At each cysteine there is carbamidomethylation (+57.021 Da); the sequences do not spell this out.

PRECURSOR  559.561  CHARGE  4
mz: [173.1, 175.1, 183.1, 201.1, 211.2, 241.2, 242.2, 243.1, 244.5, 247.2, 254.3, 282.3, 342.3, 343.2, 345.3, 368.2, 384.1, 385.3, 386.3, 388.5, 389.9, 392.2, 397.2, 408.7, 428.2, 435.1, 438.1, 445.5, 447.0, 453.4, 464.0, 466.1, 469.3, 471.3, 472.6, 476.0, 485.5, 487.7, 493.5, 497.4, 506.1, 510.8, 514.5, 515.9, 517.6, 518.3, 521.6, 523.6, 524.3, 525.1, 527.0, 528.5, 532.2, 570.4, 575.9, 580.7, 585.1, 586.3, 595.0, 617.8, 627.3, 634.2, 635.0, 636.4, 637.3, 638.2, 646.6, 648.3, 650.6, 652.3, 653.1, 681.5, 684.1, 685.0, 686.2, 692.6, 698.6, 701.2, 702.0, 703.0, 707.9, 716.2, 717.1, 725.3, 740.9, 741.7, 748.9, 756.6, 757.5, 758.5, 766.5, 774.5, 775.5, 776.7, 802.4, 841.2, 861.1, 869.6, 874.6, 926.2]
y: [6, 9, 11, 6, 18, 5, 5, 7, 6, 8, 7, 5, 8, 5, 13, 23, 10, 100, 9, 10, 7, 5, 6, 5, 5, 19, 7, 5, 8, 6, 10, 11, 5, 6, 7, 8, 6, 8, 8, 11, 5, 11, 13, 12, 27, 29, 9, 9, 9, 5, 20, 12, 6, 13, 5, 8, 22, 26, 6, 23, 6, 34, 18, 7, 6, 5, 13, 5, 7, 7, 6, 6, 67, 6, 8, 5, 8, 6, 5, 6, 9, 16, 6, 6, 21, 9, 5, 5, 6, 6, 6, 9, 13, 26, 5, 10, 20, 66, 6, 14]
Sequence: IQSHKGVIGTM[Oxidation]VVNAEGIPIR
Assignment confidence: almost certain, 98%
Chemical formula: C97H167N29O29S; Monoisotopic mass: 2234.2205 Da; Share of listed intensity explained: 32%; Taxon: Sus scrofa; Observed mass: 2234.215 Da; Stretches of unproven order: I1-V12, G17-I18, P19-I20
Annotated peaks: 175.1 y1 | 368.2 y3-NH3 | 385.3 y3 | 386.3 y3 iso1 | 634.2 b12^2+ | 684.1 b13^2+ | 740.9 b14^2+ | 776.7 b15^2+ | 841.2 b16^2+ | 869.6 y8 or b17^2+ | 926.2 b18^2+

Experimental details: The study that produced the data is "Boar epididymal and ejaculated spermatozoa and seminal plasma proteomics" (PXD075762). Biological source: Sus scrofa domesticus. SDS protein extraction, SDS-PAGE (4-20%) cut into 20 bands, in-gel digestion, C18 zip-tip cleanup; nanoLC (PepMap C18 50 cm, 90 min gradient) on LTQ Orbitrap Velos, positive DDA top-20 CID. Sample conditions: strain: Pietrain; material: epididymal spermatozoa; health: mature fertile; fraction: gel band 19; extract: SDS extraction, SDS-PAGE in-gel tryptic digest. Proteolysis: trypsin. MS2 spectra: CID, acquired on LTQ Orbitrap Velos. Fragment tolerance: 0.5 m/z.